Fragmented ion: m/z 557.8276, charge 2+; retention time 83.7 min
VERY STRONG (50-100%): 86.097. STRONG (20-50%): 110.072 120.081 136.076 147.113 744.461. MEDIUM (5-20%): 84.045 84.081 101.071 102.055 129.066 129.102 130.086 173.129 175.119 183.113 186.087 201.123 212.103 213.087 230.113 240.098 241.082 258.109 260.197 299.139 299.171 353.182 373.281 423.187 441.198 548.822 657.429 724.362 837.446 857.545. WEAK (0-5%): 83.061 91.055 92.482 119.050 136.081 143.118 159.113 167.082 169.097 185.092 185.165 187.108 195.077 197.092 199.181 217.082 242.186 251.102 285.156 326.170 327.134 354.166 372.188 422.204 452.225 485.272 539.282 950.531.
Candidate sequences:
1) QELSVGQLLK: very high
Mods: none; Monoisotopic mass: 1113.6394 Da; Precursor error: +1.1 ppm; Bonds covered: 6 of 9; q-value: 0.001; Species: Dicentrarchus labrax
Peaks accounted for: Imm-E-H2O at 84.045, Imm-K-NH3 at 84.081, Imm-L/I at 86.097, a1 at 101.071, Imm-E at 102.055, y1-H2O at 129.102, y1-NH3 at 130.086, y1 at 147.113, int. SV-CO at 159.113, int. SV-H2O at 169.097, int. LS-CO at 173.129, int. LS-H2O at 183.113, int. GQ at 186.087, int. SV at 187.108, int. LS at 201.123, a2 at 230.113, b2-H2O at 240.098, b2-NH3 at 241.082, y2-H2O at 242.186, b2 at 258.109, y2 at 260.197, int. VGQ at 285.156, int. GQL at 299.171, b3-H2O at 353.182, b3-NH3 at 354.166, int. SVGQ at 372.188, y3 at 373.281, b4-NH3 at 441.198, b5-H2O at 539.282, parent-H2O(2+) at 548.822, y6 at 657.429, b7-H2O at 724.362, y7 at 744.461, b8-H2O at 837.446, y8 at 857.545, b9-H2O at 950.531

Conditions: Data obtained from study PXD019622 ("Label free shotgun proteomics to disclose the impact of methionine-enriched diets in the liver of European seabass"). The sample comes from Dicentrarchus labrax. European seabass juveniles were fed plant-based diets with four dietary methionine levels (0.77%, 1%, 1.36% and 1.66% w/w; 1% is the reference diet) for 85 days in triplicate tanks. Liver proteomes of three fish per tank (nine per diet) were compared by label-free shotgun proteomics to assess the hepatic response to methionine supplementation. Conditions of this sample: material: liver; time: 85 days of feeding. The protein sample was treated with trypsin for digestion. The data come from Q Exactive.